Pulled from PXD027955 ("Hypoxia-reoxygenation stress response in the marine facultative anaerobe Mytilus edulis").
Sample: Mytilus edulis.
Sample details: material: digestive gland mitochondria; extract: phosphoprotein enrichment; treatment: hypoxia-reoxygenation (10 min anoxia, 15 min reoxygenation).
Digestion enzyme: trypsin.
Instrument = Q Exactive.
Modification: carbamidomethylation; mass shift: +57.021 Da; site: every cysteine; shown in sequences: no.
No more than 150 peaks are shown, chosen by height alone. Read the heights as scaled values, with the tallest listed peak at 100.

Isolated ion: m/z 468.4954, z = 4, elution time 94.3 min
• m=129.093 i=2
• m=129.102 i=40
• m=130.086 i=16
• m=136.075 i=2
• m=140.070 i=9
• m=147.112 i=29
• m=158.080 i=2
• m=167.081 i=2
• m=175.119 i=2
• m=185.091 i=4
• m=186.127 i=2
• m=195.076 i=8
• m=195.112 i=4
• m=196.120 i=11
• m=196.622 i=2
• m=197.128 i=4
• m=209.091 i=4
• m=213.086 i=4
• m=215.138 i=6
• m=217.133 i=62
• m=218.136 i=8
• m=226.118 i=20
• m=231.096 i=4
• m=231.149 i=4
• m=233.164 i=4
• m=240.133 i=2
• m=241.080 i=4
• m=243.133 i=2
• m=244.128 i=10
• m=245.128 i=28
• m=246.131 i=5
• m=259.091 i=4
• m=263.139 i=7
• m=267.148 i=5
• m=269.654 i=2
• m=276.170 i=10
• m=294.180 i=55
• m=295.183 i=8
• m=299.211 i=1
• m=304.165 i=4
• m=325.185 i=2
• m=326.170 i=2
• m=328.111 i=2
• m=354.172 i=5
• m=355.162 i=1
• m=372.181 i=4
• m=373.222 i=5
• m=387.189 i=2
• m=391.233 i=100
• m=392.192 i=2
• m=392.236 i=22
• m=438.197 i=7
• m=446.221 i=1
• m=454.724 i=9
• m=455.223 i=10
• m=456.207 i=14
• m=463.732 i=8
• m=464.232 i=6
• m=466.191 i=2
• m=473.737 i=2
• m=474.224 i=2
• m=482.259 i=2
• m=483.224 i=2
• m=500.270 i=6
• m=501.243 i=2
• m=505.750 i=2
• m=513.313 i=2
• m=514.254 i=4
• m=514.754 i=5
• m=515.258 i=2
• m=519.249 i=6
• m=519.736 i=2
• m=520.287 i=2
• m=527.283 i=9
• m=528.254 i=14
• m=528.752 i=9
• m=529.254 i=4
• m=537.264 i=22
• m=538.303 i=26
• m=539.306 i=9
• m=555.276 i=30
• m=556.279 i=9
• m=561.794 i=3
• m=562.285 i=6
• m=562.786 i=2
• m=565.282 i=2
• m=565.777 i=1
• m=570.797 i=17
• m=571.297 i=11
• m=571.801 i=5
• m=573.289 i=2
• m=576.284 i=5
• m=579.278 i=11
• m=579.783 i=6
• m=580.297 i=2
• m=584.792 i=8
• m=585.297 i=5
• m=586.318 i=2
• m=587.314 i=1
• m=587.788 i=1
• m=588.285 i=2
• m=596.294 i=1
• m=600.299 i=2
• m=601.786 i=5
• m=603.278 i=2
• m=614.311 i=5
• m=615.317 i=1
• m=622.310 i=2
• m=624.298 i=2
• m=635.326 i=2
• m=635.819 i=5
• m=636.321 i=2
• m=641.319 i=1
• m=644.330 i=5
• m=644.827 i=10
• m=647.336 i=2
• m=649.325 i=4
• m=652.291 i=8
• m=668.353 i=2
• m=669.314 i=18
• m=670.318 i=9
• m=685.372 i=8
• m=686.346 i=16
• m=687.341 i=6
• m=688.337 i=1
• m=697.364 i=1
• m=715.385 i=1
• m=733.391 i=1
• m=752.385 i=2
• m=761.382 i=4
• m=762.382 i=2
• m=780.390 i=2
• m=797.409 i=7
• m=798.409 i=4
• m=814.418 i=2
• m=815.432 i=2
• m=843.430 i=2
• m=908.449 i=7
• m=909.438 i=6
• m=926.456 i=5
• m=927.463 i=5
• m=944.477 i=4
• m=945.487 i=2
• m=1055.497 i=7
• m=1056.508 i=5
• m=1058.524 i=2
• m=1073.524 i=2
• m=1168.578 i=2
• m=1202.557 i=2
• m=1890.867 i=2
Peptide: ETDKVNKEELFFPFK (very strong)
PTMs: none | Calculated monoisotopic mass: 1869.9513 Da | Mass error: +0.7 ppm | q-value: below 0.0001 | Protein's organism: Mytilus edulis
Explained peaks: 147.11 y1; 294.18 y2; 391.23 y3; 196.12 y3++; 538.30 y4; 269.65 y4++; 685.37 y5; 231.10 b2; 474.22 b4; 573.29 b5; 687.34 b6; 815.43 b7; 944.48 b8; 1073.52 b9; 537.26 b9++; 129.10 y1-H2O; 130.09 y1-NH3; 276.17 y2-H2O; 373.22 y3-H2O; 668.35 y5-NH3; 641.32 y10-NH3++; 213.09 b2-H2O; 328.11 b3-H2O; 456.21 b4-H2O; 555.28 b5-H2O; 669.31 b6-H2O; 797.41 b7-H2O; 926.46 b8-H2O; 463.73 b8-H2O++; 1055.50 b9-H2O; 528.25 b9-H2O++; 1168.58 b10-H2O; 584.79 b10-H2O++; 780.39 b13-H2O++; 215.14 int EL-CO; 217.13 int FP-CO; 241.08 int EE-H2O; 243.13 int EL; 244.13 int DK; 245.13 int FP; 259.09 int EE; 387.19 int KEE; 500.27 int KEEL; 519.25 int EELF; 196.62 y3++ isotope; 218.14 int FP-CO isotope; 246.13 int FP isotope; 295.18 y2 isotope; 392.24 y3 isotope; 464.23 b8-H2O++ isotope; 528.75 b9-H2O++ isotope; 529.25 b9-H2O++ 2nd isotope; 539.31 y4 isotope; 556.28 b5-H2O isotope; 585.30 b10-H2O++ isotope; 670.32 b6-H2O isotope; 798.41 b7-H2O isotope; 927.46 b8-H2O isotope; 945.49 b8 isotope; 1056.51 b9-H2O isotope